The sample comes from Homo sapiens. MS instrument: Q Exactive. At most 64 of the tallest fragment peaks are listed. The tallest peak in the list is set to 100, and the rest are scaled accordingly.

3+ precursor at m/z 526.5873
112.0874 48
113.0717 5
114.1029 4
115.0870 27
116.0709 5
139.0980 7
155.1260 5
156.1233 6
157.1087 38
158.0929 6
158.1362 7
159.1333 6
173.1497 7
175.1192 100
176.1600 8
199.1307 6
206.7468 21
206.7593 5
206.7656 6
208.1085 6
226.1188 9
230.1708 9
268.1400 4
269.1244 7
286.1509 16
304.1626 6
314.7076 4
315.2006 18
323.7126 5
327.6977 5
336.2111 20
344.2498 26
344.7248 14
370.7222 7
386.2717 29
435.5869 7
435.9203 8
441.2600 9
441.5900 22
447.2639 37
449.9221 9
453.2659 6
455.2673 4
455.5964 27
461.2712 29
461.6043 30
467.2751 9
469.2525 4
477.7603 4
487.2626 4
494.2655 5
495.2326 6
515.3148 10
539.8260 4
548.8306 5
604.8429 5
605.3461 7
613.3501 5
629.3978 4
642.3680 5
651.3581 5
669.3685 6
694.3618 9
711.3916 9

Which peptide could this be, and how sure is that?
(+229.16)-RERS(+79.97)LS(+79.97)RER (confidence 0.99)

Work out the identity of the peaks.
immonium R-NH3 112.0874
y1-H2O 157.1087
y1-NH3 158.0929
y1 175.1192
intact tag 230.1708
y2-H2O 286.1509
y2 304.1626
b3-NH3^2+ 327.6977
b3^2+ 336.2111
b4-H3PO4^2+ 370.7222
b1 386.2717
b2 515.3148
y5-H3PO4 642.3680

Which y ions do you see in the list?
y1 and y2.